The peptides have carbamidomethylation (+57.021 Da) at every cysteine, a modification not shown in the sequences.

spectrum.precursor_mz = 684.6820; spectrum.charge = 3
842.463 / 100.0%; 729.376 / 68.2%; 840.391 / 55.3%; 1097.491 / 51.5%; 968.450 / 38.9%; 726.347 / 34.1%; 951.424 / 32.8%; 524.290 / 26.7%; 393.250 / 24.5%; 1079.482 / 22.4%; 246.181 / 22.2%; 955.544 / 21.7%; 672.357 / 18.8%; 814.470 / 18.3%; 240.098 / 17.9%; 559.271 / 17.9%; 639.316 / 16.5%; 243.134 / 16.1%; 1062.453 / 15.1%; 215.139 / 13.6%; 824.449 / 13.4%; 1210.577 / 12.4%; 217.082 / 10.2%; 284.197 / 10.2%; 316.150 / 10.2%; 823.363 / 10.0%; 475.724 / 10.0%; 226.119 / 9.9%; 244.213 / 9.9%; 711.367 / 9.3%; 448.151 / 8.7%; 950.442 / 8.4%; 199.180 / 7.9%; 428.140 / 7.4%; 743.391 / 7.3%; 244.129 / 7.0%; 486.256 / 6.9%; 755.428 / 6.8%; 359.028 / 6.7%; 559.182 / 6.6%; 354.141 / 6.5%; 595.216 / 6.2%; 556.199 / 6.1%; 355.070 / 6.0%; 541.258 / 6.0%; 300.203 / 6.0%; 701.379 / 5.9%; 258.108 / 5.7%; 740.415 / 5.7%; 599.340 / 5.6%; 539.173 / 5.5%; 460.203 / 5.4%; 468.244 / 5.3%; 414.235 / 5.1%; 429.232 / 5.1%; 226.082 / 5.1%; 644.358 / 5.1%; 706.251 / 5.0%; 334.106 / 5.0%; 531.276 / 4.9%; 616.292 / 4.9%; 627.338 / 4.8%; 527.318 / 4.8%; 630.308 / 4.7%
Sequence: DKSEVLGLIEQNSDMFVK (99%)
Modified residues: none
Molecular formula: C89H146N22O31S
Precursor mass error: -0.2 ppm
Share of listed intensity explained: 83%
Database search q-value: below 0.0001
Source protein: pyruvate dehydrogenase (NADP(+)) (EHI_051060, C4LTX6)
Protein positions: 931-948
Species: Entamoeba histolytica
Order not fixed by the main ion series: D1-K2, S3-E4, V17-K18
Peak identities: 215.139 int(IE-CO); 217.082 int(SE); 226.119 b2-H2O; 240.098 int(EQ-H2O); 243.134 int(IE); 244.129 b2; 246.181 y2; 258.108 int(EQ); 284.197 int(LGL); 316.150 int(SEV); 334.106 int(SDM); 393.250 y3; 429.232 int(SEVL); 448.151 int(NSDM); 460.203 b4; 475.724 y8-H2O(2+); 524.290 y4; 531.276 a5; 541.258 b5-H2O; 559.271 b5; 639.316 y5; 644.358 a6; 672.357 b6; 701.379 a7; 711.367 b7-H2O; 726.347 y6; 729.376 b7; 814.470 a8; 823.363 y7-NH3; 824.449 b8-H2O; 840.391 y7; 842.463 b8; 950.442 y8-H2O; 951.424 y8-NH3; 955.544 b9; 968.450 y8; 1079.482 y9-H2O; 1097.491 y9; 1210.577 y10

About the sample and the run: This one is from Entamoeba histolytica HM-1:IMSS. Sample conditions: strain: HM-1:IMSS; material: trophozoites; genotype: empty vector (pEhEx-HA mock); treatment: DSP crosslinking; medium: BIS medium; extract: anti-HA co-immunoprecipitation eluate. The digestion used trypsin. Spectrometer: Orbitrap Fusion Lumos.